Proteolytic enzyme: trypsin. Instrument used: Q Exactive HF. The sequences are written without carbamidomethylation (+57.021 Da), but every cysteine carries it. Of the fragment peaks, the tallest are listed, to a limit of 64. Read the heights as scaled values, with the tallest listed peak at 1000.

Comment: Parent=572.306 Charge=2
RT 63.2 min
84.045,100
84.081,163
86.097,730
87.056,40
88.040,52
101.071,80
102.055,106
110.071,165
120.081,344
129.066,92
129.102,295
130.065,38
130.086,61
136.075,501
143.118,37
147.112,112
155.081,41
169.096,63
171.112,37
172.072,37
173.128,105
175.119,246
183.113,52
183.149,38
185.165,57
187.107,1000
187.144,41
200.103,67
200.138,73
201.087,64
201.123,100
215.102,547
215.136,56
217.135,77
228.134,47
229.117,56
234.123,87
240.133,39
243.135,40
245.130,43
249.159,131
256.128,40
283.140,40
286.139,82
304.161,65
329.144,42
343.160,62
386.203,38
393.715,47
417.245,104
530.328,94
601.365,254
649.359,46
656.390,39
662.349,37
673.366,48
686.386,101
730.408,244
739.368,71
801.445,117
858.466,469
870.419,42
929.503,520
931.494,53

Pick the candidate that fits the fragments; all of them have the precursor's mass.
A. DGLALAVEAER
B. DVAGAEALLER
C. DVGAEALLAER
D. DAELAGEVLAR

Candidate B. Per candidate, the matched b and y ions number 4 for A, 12 for B, 7 for C and 1 for D.

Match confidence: 0.99
Fragment assignments: immonium E-H2O (84.045) | immonium L/I (86.097) | a1 (88.040) | int(AG-CO) (101.071) | immonium E (102.055) | int(AG) (129.066) | int(VA-CO) (143.118) | int(VA) (171.112) | y1 (175.119) | a2 (187.107) | int(AGA) (200.103) | int(AE) (201.087) | b2 (215.102) | int(LE-CO) (215.136) | int(VAG) (228.134) | int(LE) (243.135) | b3 (286.139) | y2 (304.161) | int(AGAE) (329.144) | b4 (343.160) | y3 (417.245) | y4 (530.328) | y5 (601.365) | y6 (730.408) | y7 (801.445) | y8 (858.466) | y9 (929.503)